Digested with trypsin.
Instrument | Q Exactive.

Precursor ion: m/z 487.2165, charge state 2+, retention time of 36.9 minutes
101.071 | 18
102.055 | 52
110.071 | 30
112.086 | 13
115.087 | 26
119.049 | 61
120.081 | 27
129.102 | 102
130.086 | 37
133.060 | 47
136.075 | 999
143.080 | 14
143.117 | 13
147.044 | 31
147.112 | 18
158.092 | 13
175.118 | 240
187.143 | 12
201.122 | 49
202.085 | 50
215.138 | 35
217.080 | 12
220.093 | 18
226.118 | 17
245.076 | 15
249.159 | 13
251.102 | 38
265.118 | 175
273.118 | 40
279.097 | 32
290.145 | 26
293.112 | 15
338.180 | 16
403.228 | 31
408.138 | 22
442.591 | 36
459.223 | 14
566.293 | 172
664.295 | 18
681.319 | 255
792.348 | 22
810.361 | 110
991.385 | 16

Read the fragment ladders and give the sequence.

The precursor has m/z 487.2165 and charge 2+, which gives a neutral mass of 972.418 Da.

y series (read from the C-terminus; start 19.018, water plus a proton):
y1 175.118: +156.100 = R
y2 290.145: +115.027 = D
y3 403.228: +113.083 = L/I
y4 566.293: +163.065 = Y
y5 681.319: +115.026 = D
y6 810.361: +129.042 = E
Delta mass, final y ion to intact peptide (MH+): 163.06 = Y

The b series goes from the N-terminus, and its starting value is a proton (1.007):
b2 293.112: +292.105 = maybe E + Y; order not shown
b3 408.138: +115.026 = D

Peptide: YEDYIDR | calculated mass: 972.419 Da. Caveat: nothing in these steps tells L from I.

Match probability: 0.95
Fragment matches:
ion	m/z
Imm-E	102.055
Imm-R-NH3	112.086
Imm-Y	136.075
y1-NH3	158.092
y1	175.118
int(ED-CO)	217.080
int(ED)	245.076
int(DY-CO)	251.102
a2	265.118
y2-NH3	273.118
int(DY)	279.097
y2	290.145
b2	293.112
y3	403.228
b3	408.138
y4	566.293
y5-NH3	664.295
y5	681.319
y6-H2O	792.348
y6	810.361